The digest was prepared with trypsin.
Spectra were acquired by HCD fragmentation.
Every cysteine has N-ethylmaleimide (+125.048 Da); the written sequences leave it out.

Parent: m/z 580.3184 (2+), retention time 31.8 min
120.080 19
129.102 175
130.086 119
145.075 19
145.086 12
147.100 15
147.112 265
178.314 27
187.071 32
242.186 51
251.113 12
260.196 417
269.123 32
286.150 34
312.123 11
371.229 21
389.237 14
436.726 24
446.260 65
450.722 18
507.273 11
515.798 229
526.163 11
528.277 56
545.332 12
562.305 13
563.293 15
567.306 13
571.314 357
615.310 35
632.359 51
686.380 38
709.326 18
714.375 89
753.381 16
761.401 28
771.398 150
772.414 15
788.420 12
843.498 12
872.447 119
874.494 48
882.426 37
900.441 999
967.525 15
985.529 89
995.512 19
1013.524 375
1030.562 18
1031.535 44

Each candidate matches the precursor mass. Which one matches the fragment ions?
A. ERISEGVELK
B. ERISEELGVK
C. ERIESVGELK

C, ERIESVGELK.

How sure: 99%
What each peak is: 129.102: y1-H2O+; 130.086: y1-NH3+; 147.112: y1+; 187.071: int(GE); 242.186: y2-H2O+; 260.196: y2+; 269.123: b2-NH3+; 286.150: b2+; 371.229: y3-H2O+; 389.237: y3+; 446.260: y4+; 450.722: b8++; 507.273: b9++; 515.798: y9++; 528.277: b4+; 545.332: y5+; 571.314: precursor-H2O++; 615.310: b5+; 632.359: y6+; 686.380: a6+; 714.375: b6+; 753.381: b7-H2O+; 761.401: y7+; 771.398: b7+; 872.447: a8+; 874.494: y8+; 882.426: b8-H2O+; 900.441: b8+; 985.529: a9+; 995.512: b9-H2O+; 1013.524: b9+